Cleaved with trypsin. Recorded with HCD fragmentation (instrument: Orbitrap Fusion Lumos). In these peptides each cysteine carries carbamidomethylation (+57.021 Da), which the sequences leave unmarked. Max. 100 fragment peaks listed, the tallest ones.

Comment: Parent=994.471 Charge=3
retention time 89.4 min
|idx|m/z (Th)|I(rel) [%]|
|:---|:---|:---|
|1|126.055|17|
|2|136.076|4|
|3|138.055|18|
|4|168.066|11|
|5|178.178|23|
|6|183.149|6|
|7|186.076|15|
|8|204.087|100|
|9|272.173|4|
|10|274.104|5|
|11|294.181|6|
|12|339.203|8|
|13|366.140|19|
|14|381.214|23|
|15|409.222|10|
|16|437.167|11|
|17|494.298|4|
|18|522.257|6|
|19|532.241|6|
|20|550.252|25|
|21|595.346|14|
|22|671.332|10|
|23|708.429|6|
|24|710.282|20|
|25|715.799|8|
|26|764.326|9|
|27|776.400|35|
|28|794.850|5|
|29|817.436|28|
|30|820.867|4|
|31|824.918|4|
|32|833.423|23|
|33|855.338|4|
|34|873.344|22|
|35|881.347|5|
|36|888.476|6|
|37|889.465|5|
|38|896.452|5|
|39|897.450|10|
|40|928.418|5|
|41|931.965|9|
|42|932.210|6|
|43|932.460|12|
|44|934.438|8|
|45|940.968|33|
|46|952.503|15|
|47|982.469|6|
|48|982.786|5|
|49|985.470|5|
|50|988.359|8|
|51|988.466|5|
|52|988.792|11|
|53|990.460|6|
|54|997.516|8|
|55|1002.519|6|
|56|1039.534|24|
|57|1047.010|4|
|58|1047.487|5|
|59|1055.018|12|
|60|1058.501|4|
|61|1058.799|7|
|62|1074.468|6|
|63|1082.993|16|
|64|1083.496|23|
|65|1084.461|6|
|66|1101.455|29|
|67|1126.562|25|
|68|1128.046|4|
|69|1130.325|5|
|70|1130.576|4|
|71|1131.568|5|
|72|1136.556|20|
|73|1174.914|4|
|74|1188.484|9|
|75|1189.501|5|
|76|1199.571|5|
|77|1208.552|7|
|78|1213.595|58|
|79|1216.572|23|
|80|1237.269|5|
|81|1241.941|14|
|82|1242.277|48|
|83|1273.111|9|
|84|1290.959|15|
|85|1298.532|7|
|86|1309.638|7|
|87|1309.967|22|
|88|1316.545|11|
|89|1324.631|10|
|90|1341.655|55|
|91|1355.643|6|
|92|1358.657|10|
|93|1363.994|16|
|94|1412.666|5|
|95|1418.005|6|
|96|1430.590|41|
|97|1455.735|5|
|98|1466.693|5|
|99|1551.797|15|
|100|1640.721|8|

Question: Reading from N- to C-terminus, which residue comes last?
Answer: K, that is, lysine.

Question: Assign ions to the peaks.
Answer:
  136.076 Imm-Y
  274.104 b3
  294.181 y2
  339.203 PIQ internal
  381.214 y3
  437.167 b4
  494.298 y4
  522.257 a5
  532.241 b5-18
  550.252 b5
  595.346 y5
  671.332 y12^2
  708.429 y6
  710.282 b6
  776.400 y14^2
  833.423 y15^2
  855.338 b7-18
  873.344 b7
  897.450 y16^2
  931.965 y17-18^2
  932.460 y17-17^2
  940.968 y17^2
  952.503 y8
  988.466 prec-18^3
  988.792 prec-17^3
  997.516 y18^2
  1039.534 y9
  1055.018 y19^2
  1101.455 b9
  1126.562 y10
  1128.046 y20-17^2
  1136.556 y20^2
  1188.484 b10
  1213.595 y11
  1216.572 y21^2
  1273.111 y22^2
  1298.532 b11-18
  1316.545 b11
  1324.631 y12-17
  1341.655 y12
  1430.590 b12
  1551.797 y14
  1640.721 b14

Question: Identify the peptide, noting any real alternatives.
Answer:
#1 GSEYLCYDLSQNPIQSSSDEITLSFK (99%)

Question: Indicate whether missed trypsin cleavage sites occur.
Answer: There are none.

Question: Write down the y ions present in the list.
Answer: y2, y3, y4, y5, y6, y8, y9, y10, y11, y12, y14, y15, y16, y17, y18, y19, y20, y21 and y22.

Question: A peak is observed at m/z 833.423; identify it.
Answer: The ion observed at m/z 833.423 is y15^2. It represents the last 15 residues (NPIQSSSDEITLSFK), charge 2+.

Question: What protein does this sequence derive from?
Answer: Neurexin-3 (D0PRN3, Gallus gallus), residues 267 to 292 (other genes whose proteins hold it: 5).